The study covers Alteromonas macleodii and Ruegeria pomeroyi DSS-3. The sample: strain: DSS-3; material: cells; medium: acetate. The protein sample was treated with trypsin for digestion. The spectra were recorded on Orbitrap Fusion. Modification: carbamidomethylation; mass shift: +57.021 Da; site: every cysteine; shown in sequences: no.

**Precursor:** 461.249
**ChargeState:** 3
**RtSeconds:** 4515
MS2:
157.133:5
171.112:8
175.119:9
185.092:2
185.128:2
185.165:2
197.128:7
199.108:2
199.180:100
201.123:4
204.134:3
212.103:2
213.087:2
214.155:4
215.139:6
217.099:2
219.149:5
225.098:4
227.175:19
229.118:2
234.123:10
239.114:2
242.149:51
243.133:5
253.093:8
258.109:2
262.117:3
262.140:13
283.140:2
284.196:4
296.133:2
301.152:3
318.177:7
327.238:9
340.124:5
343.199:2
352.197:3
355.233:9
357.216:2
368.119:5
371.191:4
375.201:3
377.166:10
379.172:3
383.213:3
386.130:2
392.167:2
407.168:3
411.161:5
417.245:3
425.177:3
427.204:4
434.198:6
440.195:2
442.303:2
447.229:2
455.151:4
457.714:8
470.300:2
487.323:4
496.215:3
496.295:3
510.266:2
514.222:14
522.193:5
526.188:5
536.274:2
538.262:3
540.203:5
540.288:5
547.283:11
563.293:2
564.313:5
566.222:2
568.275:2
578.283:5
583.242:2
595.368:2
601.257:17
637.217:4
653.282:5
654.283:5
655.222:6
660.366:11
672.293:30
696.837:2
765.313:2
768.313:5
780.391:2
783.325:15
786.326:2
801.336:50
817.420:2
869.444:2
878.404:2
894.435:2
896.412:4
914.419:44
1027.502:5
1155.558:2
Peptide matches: {"LIGAIIEASHDDK": 0.99}
PTMs: none
Elemental formula: C60H100N16O21
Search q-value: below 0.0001
Protein's organism: Ruegeria pomeroyi
Precursor neutral mass: 1380.725 Da
Fragment matches:
- 262.140: y(2)
- 377.166: y(3)
- 514.222: y(4)
- 601.257: y(5)
- 672.293: y(6)
- 801.336: y(7)
- 914.419: y(8)
- 457.714: y(8) 2+
- 1027.502: y(9)
- 1155.558: y(11)
- 578.283: y(11) 2+
- 227.175: b(2)
- 284.196: b(3)
- 355.233: b(4)
- 496.215: y(4)-H2O
- 583.242: y(5)-H2O
- 654.283: y(6)-H2O
- 783.325: y(7)-H2O
- 392.167: y(7)-H2O 2+
- 896.412: y(8)-H2O
- 199.180: a(2)
- 327.238: a(4)
- 157.133: internal AI-CO
- 171.112: internal IG
- 185.128: internal AI
- 215.139: internal IE-CO
- 225.098: internal SH
- 242.149: internal IGA
- 243.133: internal IE
- 253.093: internal HD
- 296.133: internal ASH
- 340.124: internal SHD
- 368.119: internal HDD
- 411.161: internal ASHD
- 425.177: internal EASH
- 455.151: internal SHDD